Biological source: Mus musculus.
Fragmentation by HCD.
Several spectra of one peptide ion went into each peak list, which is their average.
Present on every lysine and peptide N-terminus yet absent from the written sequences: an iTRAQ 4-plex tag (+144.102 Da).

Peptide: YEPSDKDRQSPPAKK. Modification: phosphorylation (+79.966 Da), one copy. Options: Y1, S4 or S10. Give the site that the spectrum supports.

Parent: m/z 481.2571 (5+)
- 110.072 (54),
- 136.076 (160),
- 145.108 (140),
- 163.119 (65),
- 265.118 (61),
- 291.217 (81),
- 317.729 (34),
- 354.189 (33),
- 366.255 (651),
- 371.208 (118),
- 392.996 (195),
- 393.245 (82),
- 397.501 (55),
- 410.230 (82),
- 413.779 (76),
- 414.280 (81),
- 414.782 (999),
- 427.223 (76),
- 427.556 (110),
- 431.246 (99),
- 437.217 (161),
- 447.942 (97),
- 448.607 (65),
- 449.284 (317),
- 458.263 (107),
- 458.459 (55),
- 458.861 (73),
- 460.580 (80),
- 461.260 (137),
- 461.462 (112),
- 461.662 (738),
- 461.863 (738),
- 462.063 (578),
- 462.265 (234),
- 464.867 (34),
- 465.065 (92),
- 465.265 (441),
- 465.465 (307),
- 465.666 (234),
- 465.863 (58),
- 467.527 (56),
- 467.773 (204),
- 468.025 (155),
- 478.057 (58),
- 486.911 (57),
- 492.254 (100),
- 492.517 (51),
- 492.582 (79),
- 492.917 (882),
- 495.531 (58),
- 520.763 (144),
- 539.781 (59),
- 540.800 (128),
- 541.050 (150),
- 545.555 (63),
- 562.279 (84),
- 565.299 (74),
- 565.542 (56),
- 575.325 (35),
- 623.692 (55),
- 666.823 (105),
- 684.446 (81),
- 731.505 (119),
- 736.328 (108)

site: S10 | peptide: YEPSDKDRQS[Phospho]PPAKK. The modification must be on S10, not on S4, to fit b8³⁺ at 427.223, b7²⁺ at 562.279 and b5 at 736.328. Fits S10, not Y1: b2 at 437.217, b7²⁺ at 562.279 and b5 at 736.328.

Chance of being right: 0.95
Peak identities:
* 136.076 = imm(Y)
* 145.108 = intact tag
* 291.217 = y1
* 317.729 = y3²⁺
* 366.255 = y4²⁺
* 414.782 = y5²⁺
* 427.223 = b8³⁺
* 427.556 = b8³⁺+i
* 437.217 = b2
* 461.662 = prec-H3PO4⁵⁺
* 461.863 = prec-H3PO4⁵⁺+i
* 462.063 = prec-H3PO4⁵⁺+2i
* 462.265 = prec-H3PO4⁵⁺+3i
* 562.279 = b7²⁺
* 731.505 = y4
* 736.328 = b5